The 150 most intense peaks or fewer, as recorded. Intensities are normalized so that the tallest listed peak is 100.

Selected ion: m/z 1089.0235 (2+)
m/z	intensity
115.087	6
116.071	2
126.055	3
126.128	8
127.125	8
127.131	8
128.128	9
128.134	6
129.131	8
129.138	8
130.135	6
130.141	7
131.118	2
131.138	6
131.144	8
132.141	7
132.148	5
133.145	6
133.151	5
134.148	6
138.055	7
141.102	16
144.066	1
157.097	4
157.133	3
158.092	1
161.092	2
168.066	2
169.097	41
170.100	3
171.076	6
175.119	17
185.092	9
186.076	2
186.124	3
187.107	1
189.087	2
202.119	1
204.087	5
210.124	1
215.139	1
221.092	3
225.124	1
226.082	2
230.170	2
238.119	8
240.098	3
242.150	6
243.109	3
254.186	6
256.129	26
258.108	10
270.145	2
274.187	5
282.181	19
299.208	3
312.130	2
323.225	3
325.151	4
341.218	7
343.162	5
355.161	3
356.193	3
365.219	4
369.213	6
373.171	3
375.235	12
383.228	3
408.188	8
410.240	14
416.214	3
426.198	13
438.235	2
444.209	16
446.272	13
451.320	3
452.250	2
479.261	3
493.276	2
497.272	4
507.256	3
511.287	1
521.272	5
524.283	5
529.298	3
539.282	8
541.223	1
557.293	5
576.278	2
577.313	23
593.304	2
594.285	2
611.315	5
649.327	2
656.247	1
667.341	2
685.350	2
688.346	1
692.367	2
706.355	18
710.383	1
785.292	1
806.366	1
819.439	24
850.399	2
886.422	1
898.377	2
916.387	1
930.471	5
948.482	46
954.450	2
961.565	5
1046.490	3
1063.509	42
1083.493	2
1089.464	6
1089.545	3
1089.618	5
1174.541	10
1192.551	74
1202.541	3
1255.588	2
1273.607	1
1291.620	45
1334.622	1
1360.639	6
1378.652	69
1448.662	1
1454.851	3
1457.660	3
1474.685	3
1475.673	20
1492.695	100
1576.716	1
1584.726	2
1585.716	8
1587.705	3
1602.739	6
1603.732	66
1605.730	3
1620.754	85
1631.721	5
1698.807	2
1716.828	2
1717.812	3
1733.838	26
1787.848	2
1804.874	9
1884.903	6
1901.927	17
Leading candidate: TSSPAIQNSVEDELEMATVR
Certainty: 99%
Also possible: none close
Modifications: none
Chemical formula: C89H149N25O36S
Theoretical neutral mass: 2176.0318 Da
Precursor mass error: +0.3 ppm
Explained intensity: 85%
Cleavages seen: 18 of 19
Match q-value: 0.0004
Taxon: Rattus norvegicus
Stretches of unproven order: T1-S2
Fragment ions: 126.128 reporter, 127.125 reporter, 127.131 reporter, 128.128 reporter, 128.134 reporter, 129.131 reporter, 129.138 reporter, 130.135 reporter, 130.141 reporter, 131.138 reporter, 131.144 reporter, 132.141 reporter, 132.148 reporter, 133.145 reporter, 133.151 reporter, 134.148 reporter, 141.102 internal PA-CO, 157.097 internal SP-CO, 158.092 y1-NH3, 161.092 a2, 169.097 internal PA, 170.100 internal PA 13C, 171.076 b2-H2O, 175.119 y1, 185.092 internal SP, 187.107 internal SV, 189.087 b2, 238.119 internal SPA-H2O, 242.150 internal IQ, 243.109 internal QN, 256.129 internal SPA, 258.108 b3-H2O, 274.187 y2, 282.181 internal PAI, 343.162 internal SSPA, 355.161 b4-H2O, 356.193 internal IQN, 369.213 internal SPAI, 373.171 b4, 375.235 y3, 410.240 internal PAIQ, 416.214 a5, 426.198 b5-H2O, 444.209 b5, 446.272 y4, 524.283 internal PAIQN, 529.298 a6, 539.282 b6-H2O, 557.293 b6, 577.313 y5, 611.315 internal PAIQNS, 667.341 b7-H2O, 685.350 b7, 688.346 y6-H2O, 706.355 y6, 819.439 y7, 886.422 b9, 930.471 y8-H2O, 948.482 y8, 1046.490 y9-NH3, 1063.509 y9, 1174.541 y10-H2O, 1192.551 y10, 1273.607 y11-H2O, 1291.620 y11, 1360.639 y12-H2O, 1378.652 y12, 1474.685 y13-H2O, 1475.673 y13-NH3, 1492.695 y13, 1602.739 y14-H2O, 1603.732 y14-NH3, 1620.754 y14, 1733.838 y15, 1787.848 y16-NH3, 1804.874 y16, 1884.903 y17-NH3, 1901.927 y17

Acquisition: Species sampled: Rattus norvegicus. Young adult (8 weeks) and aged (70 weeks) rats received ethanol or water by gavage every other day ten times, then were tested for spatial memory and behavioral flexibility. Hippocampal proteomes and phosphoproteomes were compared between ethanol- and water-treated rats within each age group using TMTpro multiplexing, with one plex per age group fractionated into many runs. Experimental condition: material: hippocampus; time: young adult (8 weeks old at start); tmt mix: ethanol gavage and water gavage rats; fraction: 23. Enzymatic digestion was performed using trypsin. Instrument | Q Exactive HF.